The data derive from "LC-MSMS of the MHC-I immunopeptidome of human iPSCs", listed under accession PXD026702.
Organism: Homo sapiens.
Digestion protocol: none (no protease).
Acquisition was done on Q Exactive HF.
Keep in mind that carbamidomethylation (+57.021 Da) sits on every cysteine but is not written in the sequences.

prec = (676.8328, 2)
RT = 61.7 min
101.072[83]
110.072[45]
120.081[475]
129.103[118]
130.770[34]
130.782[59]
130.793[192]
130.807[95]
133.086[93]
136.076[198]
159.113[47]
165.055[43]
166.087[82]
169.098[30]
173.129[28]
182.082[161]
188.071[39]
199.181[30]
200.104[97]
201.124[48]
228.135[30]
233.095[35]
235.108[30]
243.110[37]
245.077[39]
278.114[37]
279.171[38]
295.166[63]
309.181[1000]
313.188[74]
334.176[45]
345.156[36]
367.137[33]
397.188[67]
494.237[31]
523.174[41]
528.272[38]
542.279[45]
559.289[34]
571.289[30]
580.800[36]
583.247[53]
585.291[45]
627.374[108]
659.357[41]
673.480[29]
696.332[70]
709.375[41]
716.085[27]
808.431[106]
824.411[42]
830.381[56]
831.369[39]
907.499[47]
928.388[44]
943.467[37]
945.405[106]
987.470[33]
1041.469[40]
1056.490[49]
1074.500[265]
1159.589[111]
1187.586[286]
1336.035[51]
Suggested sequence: KKWHEDYSLF, very likely
Modifications: none | Chemical formula: C65H89N15O17 | Monoisotopic mass: 1351.6561 Da | Mass error: -3.7 ppm | Share of listed intensity explained: 31% | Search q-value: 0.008 | From protein: Ubiquitin carboxyl-terminal hydrolase 28 (USP28, Q96RU2) | Taxon: Homo sapiens | Order taken from the database: K1-E5
Fragment ions:
  110.072 Imm-H
  120.081 Imm-F
  136.076 Imm-Y
  166.087 y1
  279.171 y2
  494.237 b7^2
  585.291 b9-H2O^2
  709.375 b5
  824.411 b6
  987.470 b7
  1056.490 b8-H2O
  1074.500 b8
  1159.589 a9
  1187.586 b9